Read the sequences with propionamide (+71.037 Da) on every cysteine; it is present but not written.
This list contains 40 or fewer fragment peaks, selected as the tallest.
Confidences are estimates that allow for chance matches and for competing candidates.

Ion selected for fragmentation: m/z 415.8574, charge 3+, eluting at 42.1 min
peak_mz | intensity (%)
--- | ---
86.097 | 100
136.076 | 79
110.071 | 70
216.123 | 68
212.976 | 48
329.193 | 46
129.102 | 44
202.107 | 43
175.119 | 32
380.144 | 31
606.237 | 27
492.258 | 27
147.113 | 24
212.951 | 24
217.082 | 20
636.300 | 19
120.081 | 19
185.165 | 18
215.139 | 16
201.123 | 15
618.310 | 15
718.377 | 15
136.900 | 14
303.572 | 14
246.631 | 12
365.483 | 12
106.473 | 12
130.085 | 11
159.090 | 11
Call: TDYMVGSYGPR
P(correct): 0.99
Close rivals: -
Elemental formula: C54H80N14O18S
Error: +0.6 ppm
Neutral mass: 1244.550 Da
Labelled peaks: 175.12 (y1) | 329.19 (y3) | 492.26 (y4) | 246.63 (y4 2+) | 217.08 (b2) | 380.14 (b3) | 136.08 (imm. Y)

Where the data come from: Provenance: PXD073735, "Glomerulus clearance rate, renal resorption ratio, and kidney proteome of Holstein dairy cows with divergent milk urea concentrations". Sample source (organism): Bos taurus. Recorded for this sample: strain: German Holstein; material: kidney cortex and medulla; medium: total mixed ration, 15% crude protein. Proteins were digested with trypsin. Data acquired on Q Exactive HF.